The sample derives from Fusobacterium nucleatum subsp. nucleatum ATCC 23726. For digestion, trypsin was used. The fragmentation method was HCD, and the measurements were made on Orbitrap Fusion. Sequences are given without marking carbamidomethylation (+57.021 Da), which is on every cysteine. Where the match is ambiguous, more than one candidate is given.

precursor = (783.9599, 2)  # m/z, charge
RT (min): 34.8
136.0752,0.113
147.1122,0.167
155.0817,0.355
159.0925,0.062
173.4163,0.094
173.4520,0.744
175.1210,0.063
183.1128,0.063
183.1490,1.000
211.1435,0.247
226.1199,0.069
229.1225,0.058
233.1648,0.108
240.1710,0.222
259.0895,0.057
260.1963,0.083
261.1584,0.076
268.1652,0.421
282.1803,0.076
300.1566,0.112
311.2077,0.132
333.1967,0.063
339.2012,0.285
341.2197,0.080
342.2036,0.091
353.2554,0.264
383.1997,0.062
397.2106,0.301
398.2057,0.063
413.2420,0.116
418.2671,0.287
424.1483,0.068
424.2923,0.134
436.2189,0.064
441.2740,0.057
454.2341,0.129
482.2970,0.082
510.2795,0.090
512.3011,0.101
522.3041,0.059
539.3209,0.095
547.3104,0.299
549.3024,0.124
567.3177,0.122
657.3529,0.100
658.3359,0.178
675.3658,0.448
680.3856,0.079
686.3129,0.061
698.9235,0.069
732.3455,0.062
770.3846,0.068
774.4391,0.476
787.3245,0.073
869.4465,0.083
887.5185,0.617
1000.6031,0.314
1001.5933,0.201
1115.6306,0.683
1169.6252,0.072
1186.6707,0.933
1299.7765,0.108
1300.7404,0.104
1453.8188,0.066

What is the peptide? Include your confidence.
IGPIADILVQEGTLK, probability 99%

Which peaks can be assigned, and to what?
{"147.1122": "y1", "155.0817": "internal GP", "183.1490": "internal PI-CO", "211.1435": "internal PI", "240.1710": "a3", "260.1963": "y2", "268.1652": "b3", "282.1803": "internal PIA", "300.1566": "internal IAD", "339.2012": "internal GPIA", "341.2197": "internal LVQ", "342.2036": "internal DIL", "397.2106": "internal PIAD", "413.2420": "internal IADI", "418.2671": "y4", "441.2740": "internal DILV", "539.3209": "a6", "547.3104": "y5", "549.3024": "b6-H2O", "567.3177": "b6", "657.3529": "y6-H2O", "658.3359": "y6-NH3", "675.3658": "y6", "680.3856": "b7", "774.4391": "y7", "887.5185": "y8", "1000.6031": "y9", "1115.6306": "y10", "1169.6252": "y11-NH3", "1186.6707": "y11", "1299.7765": "y12", "1453.8188": "y14"}

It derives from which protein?
Translation initiation factor IF-2 (infB, Q8R5Z1), residues 426 to 440.

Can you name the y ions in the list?
y1, y2, y4, y5, y6, y7, y8, y9, y10, y11, y12 and y14.

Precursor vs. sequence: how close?
The expected m/z is 783.9587, making the error +1.5 ppm.